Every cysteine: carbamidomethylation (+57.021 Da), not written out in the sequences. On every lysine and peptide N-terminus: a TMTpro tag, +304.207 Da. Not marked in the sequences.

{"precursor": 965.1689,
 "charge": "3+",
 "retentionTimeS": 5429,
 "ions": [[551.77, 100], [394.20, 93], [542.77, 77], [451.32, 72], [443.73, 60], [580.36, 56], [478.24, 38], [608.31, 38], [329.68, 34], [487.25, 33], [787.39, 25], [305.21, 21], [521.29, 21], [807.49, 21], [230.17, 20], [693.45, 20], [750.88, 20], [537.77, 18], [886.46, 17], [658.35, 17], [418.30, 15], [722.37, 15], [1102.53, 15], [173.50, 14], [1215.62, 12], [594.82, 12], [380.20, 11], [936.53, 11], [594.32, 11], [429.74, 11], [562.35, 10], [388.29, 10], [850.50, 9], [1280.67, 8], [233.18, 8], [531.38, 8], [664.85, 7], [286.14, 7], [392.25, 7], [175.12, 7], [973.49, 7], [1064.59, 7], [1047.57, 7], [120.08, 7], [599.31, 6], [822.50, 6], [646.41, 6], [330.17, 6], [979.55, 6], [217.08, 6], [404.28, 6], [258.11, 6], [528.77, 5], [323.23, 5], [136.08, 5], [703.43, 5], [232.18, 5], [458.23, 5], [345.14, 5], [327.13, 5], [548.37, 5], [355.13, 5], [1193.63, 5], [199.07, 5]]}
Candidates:
#1 SEHEVSEIIDGLSEQENLEK (prob. 99%)
Chemical formula: C111[13C]14H203N27[15N]4O46
Theoretical neutral mass: 2892.4850 Da
Bonds covered: 19 of 19
Protein: Nuclear receptor co-repressor 2 (Ncor2, A0A0G2JU91)
Protein's organism: Rattus norvegicus
Residues the ladder does not order: none
Peaks accounted for: 199.07: internal SE-H2O; 217.08: internal SE; 258.11: internal EQ; 286.14: internal IDG; 305.21: whole tag; 327.13: internal SEQ-H2O; 329.68: b_3 2+; 330.17: internal SEI; 345.14: internal SEQ; 392.25: b_1; 394.20: b_4 2+; 443.73: b_5 2+; 451.32: y_1; 458.23: internal LSEQ; 478.24: b_6-H2O 2+; 487.25: b_6 2+; 521.29: b_2; 542.77: b_7-H2O 2+; 551.77: b_7 2+; 562.35: y_2-H2O; 580.36: y_2; 599.31: b_8-H2O 2+; 608.31: b_8 2+; 658.35: b_3; 664.85: b_9 2+; 693.45: y_3; 722.37: b_10 2+; 750.88: b_11 2+; 787.39: b_4; 807.49: y_4; 886.46: b_5; 936.53: y_5; 973.49: b_6; 1047.57: y_6-NH3; 1064.59: y_6; 1102.53: b_7; 1193.63: y_7; 1215.62: b_8; 1280.67: y_8

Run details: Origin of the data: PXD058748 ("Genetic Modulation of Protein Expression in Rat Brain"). The sample analysed here came from Rattus norvegicus. Recorded for this sample: material: whole brain. Digestion: trypsin. Fragment spectra were generated by HCD and measured on Orbitrap Fusion.